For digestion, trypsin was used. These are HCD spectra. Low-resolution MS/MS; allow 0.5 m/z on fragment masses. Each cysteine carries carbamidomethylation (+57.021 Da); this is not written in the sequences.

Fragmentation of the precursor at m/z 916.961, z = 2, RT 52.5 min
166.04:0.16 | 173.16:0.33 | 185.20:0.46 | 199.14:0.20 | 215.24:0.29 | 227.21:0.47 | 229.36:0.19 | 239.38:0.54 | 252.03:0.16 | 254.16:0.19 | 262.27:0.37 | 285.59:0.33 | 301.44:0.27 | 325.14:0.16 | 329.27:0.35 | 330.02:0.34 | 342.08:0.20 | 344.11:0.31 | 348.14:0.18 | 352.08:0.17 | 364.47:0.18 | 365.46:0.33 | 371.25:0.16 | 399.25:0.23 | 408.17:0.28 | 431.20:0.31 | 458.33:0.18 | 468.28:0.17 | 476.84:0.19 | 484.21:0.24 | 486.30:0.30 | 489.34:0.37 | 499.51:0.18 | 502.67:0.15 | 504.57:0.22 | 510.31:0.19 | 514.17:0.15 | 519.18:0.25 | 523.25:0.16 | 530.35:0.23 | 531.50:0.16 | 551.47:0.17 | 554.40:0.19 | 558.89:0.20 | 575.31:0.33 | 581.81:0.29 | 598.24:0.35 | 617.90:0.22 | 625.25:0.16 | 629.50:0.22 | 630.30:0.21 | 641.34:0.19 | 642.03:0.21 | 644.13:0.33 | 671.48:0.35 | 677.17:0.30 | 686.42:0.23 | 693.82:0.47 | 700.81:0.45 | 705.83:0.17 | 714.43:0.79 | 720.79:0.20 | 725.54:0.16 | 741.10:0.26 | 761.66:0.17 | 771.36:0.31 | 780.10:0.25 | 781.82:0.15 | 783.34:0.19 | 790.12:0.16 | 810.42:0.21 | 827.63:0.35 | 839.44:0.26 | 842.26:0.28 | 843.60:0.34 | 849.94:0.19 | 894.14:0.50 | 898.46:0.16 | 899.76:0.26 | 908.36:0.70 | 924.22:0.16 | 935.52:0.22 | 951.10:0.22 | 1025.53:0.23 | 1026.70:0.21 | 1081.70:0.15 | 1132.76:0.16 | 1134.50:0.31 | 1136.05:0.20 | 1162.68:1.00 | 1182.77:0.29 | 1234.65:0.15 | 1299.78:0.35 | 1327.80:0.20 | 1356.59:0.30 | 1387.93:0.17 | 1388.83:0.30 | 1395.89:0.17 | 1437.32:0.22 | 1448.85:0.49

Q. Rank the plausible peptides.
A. GITINTAHVEYQTETR (90%)

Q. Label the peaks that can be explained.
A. 254.16 b3-H2O+, 499.51 b5+, 671.48 b7+, 908.36 p-H2O++, 1025.53 y8+, 1162.68 y9+, 1182.77 b11-NH3+, 1327.80 b12+, 1448.85 y12+

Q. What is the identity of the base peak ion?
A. The ion at m/z 1162.68 is y9+, corresponding to the last 9 residues (HVEYQTETR), charge 1+.

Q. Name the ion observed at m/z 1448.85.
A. mz=1448.85; ion=y12+; description=the last 12 residues (NTAHVEYQTETR), charge 1+

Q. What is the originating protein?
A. Elongation factor Tu (tufA, Q9R342), residues 61 to 76.